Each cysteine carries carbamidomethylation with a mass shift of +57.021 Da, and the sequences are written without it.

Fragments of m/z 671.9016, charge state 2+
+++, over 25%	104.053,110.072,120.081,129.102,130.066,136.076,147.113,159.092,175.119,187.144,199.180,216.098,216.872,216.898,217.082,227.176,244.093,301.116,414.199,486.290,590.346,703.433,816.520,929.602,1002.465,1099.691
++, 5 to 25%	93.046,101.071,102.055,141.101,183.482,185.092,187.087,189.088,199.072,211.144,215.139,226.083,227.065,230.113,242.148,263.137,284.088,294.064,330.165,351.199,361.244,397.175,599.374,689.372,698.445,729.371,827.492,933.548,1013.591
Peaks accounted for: b2 244.093, b3 301.116, y8 929.602, y7 816.520, y1 147.113, a2 216.098, b4 414.199, y1-H2O 129.102, y6 703.433, y5 590.346, imm. Q 101.071, y3 361.244, imm. E 102.055, b2-H2O 226.083, b3-NH3 284.088, b2-NH3 227.065, b4-NH3 397.175
Call: NEGLLLLTQLTK 99%
Theoretical neutral mass: 1341.7868 Da; Precursor mass error: +1.4 ppm; Intensity explained: 34%; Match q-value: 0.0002; Neutral mass: 1341.789 Da; Order not shown by the fragments: N1-E2, T8-Q9, L10-T11

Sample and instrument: Proteins were cut into peptides with trypsin. Fragmentation was carried out by HCD, with Q Exactive HF-X as the instrument.